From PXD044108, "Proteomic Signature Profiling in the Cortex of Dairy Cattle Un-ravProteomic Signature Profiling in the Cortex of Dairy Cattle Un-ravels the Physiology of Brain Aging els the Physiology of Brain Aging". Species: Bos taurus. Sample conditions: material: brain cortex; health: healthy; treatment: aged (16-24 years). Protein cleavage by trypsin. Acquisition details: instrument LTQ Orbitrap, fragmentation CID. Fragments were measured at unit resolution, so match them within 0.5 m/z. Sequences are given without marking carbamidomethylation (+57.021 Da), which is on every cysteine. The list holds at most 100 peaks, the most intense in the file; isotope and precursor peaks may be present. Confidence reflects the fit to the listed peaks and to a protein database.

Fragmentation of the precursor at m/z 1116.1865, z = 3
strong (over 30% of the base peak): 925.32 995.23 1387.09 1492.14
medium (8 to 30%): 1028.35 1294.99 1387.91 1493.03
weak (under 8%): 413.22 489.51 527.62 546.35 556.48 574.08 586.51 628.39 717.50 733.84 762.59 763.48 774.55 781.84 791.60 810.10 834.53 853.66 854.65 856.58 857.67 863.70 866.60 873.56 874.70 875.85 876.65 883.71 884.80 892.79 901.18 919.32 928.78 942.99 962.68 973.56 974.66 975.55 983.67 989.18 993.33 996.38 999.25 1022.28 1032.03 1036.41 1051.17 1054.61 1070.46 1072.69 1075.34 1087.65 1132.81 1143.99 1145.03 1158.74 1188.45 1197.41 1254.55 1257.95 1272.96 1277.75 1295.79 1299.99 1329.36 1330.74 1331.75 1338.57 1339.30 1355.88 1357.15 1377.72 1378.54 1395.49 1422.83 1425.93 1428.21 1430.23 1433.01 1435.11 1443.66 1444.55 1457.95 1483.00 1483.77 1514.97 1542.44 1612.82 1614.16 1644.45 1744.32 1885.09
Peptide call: YTVPLPSPVQDSEN(+0.98)LSGESGSFYEGTDDKAR, low, 40%
Observed mass: 3345.538 Da
Ion assignments: y4 = 489.51; y7 = 762.59; y7 M+1 = 763.48; y26^3 = 925.32; y28^3 = 995.23; y29^3 = 1028.35; y20^2 = 1075.34; y24^2 = 1294.99; y25^2 = 1338.57; y26^2 = 1387.09; y28^2 = 1492.14